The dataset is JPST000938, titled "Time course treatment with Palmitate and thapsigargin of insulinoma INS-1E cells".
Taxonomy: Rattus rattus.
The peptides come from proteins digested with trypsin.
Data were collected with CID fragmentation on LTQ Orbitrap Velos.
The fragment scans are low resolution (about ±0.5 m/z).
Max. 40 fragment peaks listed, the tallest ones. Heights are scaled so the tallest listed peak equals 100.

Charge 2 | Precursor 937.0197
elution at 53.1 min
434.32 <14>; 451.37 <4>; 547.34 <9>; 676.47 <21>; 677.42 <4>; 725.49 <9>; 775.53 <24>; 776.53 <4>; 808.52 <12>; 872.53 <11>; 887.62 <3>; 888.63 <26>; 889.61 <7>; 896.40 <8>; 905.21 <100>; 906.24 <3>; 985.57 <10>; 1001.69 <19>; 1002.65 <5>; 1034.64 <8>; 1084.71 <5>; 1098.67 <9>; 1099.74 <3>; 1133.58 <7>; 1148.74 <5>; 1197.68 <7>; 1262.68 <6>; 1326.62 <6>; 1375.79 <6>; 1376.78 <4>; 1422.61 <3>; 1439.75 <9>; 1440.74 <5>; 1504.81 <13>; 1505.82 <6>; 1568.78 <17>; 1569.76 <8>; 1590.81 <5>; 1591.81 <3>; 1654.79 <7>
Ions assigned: y1 451.37, y3 725.49, y4 872.53, y5 985.57, y6 1098.67, y7 1197.68, y9 1439.75, b1 434.32, b2 547.34, b3 676.47, b4 775.53, b5 888.63, b6 1001.69, b7 1148.74, b3 iso1 677.42, b4 iso1 776.53, b5 iso1 889.61, b6 iso1 1002.65, y6 iso1 1099.74, y9 iso1 1440.74
Best candidate: (+304.21)-ELEVLLM(+15.99)C(+57.02)NK(+304.21)
ID confidence: near certain
Mass error: -3.3 ppm
Matched intensity: 47%
Cleavages seen: 8 of 9
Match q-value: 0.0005
Neutral mass: 1872.025 Da